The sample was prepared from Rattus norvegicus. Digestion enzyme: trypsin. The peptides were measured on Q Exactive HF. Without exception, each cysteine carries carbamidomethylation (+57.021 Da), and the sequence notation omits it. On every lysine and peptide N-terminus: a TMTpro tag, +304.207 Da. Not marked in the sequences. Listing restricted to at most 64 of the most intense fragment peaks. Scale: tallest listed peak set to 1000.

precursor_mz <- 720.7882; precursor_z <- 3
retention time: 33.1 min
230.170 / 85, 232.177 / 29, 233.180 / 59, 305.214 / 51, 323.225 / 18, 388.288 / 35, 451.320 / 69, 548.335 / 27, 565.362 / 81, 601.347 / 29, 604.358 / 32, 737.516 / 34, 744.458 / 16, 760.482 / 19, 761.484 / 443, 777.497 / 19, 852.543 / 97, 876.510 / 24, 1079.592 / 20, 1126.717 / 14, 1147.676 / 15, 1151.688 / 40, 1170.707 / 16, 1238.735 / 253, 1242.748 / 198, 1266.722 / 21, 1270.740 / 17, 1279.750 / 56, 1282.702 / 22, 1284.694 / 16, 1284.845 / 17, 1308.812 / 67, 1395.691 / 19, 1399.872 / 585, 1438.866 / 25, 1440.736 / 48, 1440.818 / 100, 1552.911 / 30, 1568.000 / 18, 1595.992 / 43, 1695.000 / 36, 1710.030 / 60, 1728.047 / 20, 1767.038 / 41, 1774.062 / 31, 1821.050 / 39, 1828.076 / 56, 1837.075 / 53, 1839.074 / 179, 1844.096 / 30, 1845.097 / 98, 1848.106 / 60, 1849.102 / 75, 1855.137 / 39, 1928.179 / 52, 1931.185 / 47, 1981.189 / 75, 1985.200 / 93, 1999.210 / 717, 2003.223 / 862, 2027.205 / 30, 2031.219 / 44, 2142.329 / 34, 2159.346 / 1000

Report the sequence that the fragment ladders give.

At charge 3+, a precursor m/z of 720.7882 gives a neutral mass of 2159.343 Da.

Starting from water plus a proton (19.018), the y series reads from the C-terminus:
y1 451.320: +432.302 = K(+304.21)
y2 565.362: +114.042 = N
y4 761.484: +196.122 = a gap, perhaps P + V
y5 876.510: +115.026 = D
y6 1308.812: +432.302 = K(+304.21)
Gap from the last y ion to MH+: 851.54 = a gap, perhaps D + K(+304.21), after taking off the terminal +304.21

For the b series, read from the N-terminus and start from a proton (1.007):
b1 737.516: +736.509 = K(+304.21) with the terminal +304.21
b2 852.543: +115.027 = D
b3 1284.845: +432.302 = K(+304.21)
b4 1399.872: +115.027 = D
b6 1595.992: +196.120 = a gap, perhaps P + V
b7 1710.030: +114.038 = N
Beyond the last b ion, up to the whole peptide (MH+, less water): 432.31 = K(+304.21)

Partial sequence: KDKD{196.120}NK.

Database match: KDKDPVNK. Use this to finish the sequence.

The gap of 196.120 is PV, calculated 196.121.
Total: 2159.342 Da calculated, 2159.343 Da from the precursor.

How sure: almost certain
Ion assignments:
451.320	y1
565.362	y2
761.484	y4
876.510	y5
1308.812	y6
737.516	b1
852.543	b2
1284.845	b3
1399.872	b4
1595.992	b6
1710.030	b7
548.335	y2-17
744.458	y4-17
1568.000	a6
305.214	cleaved tag